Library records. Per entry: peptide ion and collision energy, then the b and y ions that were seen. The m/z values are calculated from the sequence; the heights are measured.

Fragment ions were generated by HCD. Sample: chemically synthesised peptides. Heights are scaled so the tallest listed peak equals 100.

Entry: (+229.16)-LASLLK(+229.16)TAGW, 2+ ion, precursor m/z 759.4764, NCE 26
343.254  27 [b1]
414.291  25 [b2]
501.323  12 [b3]
542.878  38 [b6 2+]
593.402  36 [b7 2+]
614.407  15 [b4]
628.921  100 [b8 2+]
657.431  60 [b9 2+]
727.492  17 [b5]
791.461  26 [y5]
904.545  24 [y6]
1017.629  13 [y7]
1104.661  30 [y8]
1175.699  44 [y9]

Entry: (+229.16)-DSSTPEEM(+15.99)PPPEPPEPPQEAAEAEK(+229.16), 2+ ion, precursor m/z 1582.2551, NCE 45
345.197  51 [b1]
376.276  55 [y1]
432.229  35 [b2]
505.318  26 [y2]
519.261  62 [b3]
576.355  38 [y3]
620.309  100 [b4]
705.398  20 [y4]
717.362  5 [b5]
776.435  23 [y5]
811.417  9 [y13 2+]
846.404  52 [b6]
847.472  18 [y6]
972.991  4 [y16 2+]
975.447  86 [b7]
1104.573  6 [y8]
1122.482  9 [b8]
1201.626  17 [y9]
1298.679  50 [y10]
1524.774  4 [y12]
1621.827  11 [y13]

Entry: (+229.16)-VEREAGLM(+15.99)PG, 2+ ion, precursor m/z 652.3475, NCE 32
173.092  100 [y2]
320.127  10 [y3]
329.239  6 [b1]
407.735  4 [b5 2+]
436.245  8 [b6 2+]
458.281  7 [b2]
492.787  26 [b7 2+]
566.305  78 [b8 2+]
614.382  3 [b3]
743.425  2 [b4]
871.484  4 [b6]
975.456  4 [y9]
984.568  16 [b7]
1131.603  13 [b8]

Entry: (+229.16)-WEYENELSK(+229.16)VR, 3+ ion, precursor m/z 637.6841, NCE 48
175.119  79 [y1]
274.187  14 [y2]
359.742  3 [y4 2+]
416.250  45 [b1]
537.827  4 [y7 2+]
545.292  100 [b2]
631.445  3 [y3]
708.355  33 [b3]
718.477  7 [y4]
831.561  6 [y5]
837.398  22 [b4]
951.441  10 [b5]
960.604  3 [y6]
1074.647  5 [y7]
1080.484  8 [b6]
1193.568  3 [b7]
1203.689  4 [y8]
1366.753  2 [y9]

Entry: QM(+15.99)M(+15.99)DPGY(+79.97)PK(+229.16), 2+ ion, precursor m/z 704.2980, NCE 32
276.101  7 [b2]
376.276  5 [y1]
423.137  2 [b3]
435.720  50 [y5 2+]
473.328  100 [y2]
493.233  3 [y6 2+]
538.164  6 [b4]
566.751  2 [y7 2+]
640.269  2 [y8 2+]
716.358  6 [y3]
773.380  11 [y4]
870.432  58 [y5]
935.267  2 [b7]
985.459  5 [y6]
1132.495  4 [y7]

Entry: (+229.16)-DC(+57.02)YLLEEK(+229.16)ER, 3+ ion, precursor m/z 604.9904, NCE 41
175.119  82 [y1]
304.162  5 [y2]
331.213  33 [y3 2+]
345.197  46 [b1]
395.735  32 [y4 2+]
505.228  94 [b2]
516.798  6 [y6 2+]
573.340  7 [y7 2+]
654.872  17 [y8 2+]
661.419  5 [y3]
668.291  100 [b3]
734.887  61 [y9 2+]
755.405  7 [b8 2+]
781.375  90 [b4]
790.462  5 [y4]
819.926  40 [b9 2+]
894.459  26 [b5]
919.505  27 [y5]
1023.502  28 [b6]
1032.589  31 [y6]
1145.673  17 [y7]
1152.544  8 [b7]

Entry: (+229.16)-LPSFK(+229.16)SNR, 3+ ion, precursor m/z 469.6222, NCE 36
175.119  42 [y1]
289.162  2 [y2]
343.254  45 [b1]
367.230  3 [y4 2+]
376.194  3 [y3]
440.764  3 [y5 2+]
484.280  4 [y6 2+]
516.336  21 [b5 2+]
527.339  13 [b3]
532.806  100 [y7 2+]
559.852  9 [b6 2+]
616.874  23 [b7 2+]
674.407  3 [b4]
733.452  1 [y4]
967.552  2 [y6]
1064.605  11 [y7]